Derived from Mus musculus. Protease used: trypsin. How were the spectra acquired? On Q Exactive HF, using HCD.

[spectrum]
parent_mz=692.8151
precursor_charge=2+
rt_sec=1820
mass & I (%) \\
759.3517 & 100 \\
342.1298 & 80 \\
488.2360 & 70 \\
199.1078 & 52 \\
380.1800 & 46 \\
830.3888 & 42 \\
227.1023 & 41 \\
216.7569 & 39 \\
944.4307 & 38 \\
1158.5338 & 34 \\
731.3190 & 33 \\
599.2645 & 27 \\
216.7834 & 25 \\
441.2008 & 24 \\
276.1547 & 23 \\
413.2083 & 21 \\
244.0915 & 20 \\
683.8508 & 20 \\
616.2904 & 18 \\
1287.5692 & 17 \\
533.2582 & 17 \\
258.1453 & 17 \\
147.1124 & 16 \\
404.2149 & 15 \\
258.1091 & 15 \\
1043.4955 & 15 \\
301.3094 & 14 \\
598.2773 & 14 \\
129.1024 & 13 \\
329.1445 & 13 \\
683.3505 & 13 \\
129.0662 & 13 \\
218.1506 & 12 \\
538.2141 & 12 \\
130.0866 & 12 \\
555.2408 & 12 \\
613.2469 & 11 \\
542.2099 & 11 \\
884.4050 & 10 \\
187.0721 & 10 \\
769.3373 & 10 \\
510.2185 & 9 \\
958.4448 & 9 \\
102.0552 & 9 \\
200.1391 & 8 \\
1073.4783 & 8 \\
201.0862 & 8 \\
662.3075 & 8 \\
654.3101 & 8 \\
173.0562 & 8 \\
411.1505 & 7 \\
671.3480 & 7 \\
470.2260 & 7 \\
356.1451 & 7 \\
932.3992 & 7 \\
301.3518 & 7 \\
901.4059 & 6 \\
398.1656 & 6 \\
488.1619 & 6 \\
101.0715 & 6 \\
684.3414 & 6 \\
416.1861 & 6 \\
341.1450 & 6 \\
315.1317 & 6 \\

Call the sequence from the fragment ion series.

Given a precursor m/z of 692.8151 and a charge of 2+, the neutral mass equals 1383.616 Da.

Take water plus a proton (19.018) as the start and read the y series from the C-terminus:
y1 147.1124: +128.0946 = K
y2 276.1547: +129.0423 = E
y4 488.2360: +212.0813 = maybe D + P; order not shown
y5 616.2904: +128.0544 = Q
y6 731.3190: +115.0286 = D
y7 830.3888: +99.0698 = V
y8 944.4307: +114.0419 = N
y9 1043.4955: +99.0648 = V
y10 1158.5338: +115.0383 = D
y11 1287.5692: +129.0354 = E
Gap from the last y ion to MH+: 97.05 = P

b series, read from the N-terminus, starting from a proton (1.007):
b2 227.1023: +226.0950 = maybe E + P; order not shown
b3 342.1298: +115.0275 = D
b4 441.2008: +99.0710 = V
b5 555.2408: +114.0400 = N
b6 654.3101: +99.0693 = V
b7 769.3373: +115.0272 = D

Together the steps give PEDVNVDQ[212.0813]EK, with each open stretch written as its mass.

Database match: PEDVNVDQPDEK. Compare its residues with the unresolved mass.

212.0813 = PD (calculated 212.080)
Total: 1383.615 Da calculated, 1383.616 Da from the precursor.

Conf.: almost certain
Annotation: [(147.11, "y1 +K"), (276.15, "y2 +E"), (488.24, "y4 +PD"), (616.29, "y5 +Q"), (731.32, "y6 +D"), (830.39, "y7 +V"), (944.43, "y8 +N"), (1043.50, "y9 +V"), (1158.53, "y10 +D"), (1287.57, "y11 +E"), (227.10, "b2 +PE"), (342.13, "b3 +D"), (441.20, "b4 +V"), (555.24, "b5 +N"), (654.31, "b6 +V"), (769.34, "b7 +D"), (129.10, "y1-H2O"), (130.09, "y1-NH3"), (258.15, "y2-H2O"), (470.23, "y4-H2O"), (598.28, "y5-H2O"), (599.26, "y5-NH3"), (538.21, "b5-NH3"), (199.11, "a2"), (244.09, "internal DQ"), (329.14, "internal DVN"), (341.15, "internal DQP"), (101.07, "imm(Q)"), (102.06, "imm(E)")]